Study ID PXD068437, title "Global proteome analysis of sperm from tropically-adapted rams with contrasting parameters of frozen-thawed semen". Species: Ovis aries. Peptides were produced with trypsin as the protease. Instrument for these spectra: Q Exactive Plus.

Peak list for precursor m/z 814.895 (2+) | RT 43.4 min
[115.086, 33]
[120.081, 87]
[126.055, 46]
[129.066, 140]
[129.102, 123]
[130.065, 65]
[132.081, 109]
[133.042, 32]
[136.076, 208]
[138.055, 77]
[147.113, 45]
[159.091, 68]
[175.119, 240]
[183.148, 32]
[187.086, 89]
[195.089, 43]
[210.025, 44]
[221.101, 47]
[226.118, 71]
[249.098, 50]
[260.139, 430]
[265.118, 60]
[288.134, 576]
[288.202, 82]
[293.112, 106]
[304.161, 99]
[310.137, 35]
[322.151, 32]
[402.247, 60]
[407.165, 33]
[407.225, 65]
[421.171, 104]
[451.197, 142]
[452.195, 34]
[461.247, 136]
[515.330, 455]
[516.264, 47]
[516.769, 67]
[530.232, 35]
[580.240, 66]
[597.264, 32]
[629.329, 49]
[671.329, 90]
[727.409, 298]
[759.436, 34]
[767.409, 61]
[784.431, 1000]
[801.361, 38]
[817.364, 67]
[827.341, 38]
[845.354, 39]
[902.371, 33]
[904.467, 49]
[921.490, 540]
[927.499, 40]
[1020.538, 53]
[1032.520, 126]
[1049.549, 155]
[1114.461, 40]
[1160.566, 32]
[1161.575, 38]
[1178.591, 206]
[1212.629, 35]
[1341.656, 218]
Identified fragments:
- Y immonium, 136.076
- W immonium, 159.091
- y1, 175.119
- int HG, 195.089
- a2, 260.139
- int YE-CO, 265.118
- b2, 288.134
- y2, 288.202
- int YE, 293.112
- y3, 402.247
- int HGPD, 407.165
- int YEQ, 421.171
- b3, 451.197
- y8²⁺, 461.247
- y4, 515.330
- y9-NH3²⁺, 516.769
- b4, 580.240
- y11²⁺, 671.329
- y6, 727.409
- y7-NH3, 767.409
- y7, 784.431
- a6, 817.364
- b6-H2O, 827.341
- b6, 845.354
- b7, 902.371
- y8-NH3, 904.467
- y8, 921.490
- y9-NH3, 1032.520
- y9, 1049.549
- b9, 1114.461
- y10, 1178.591
- y11, 1341.656
Possible sequences: {"TWYEQHGPDLNLR": "high"}
Mods: none
Elemental formula: C73H105N21O22
Theoretical neutral mass: 1627.7743 Da
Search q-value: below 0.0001
Precursor neutral mass: 1627.775 Da
Order taken from the database: T1-W2, P8-D9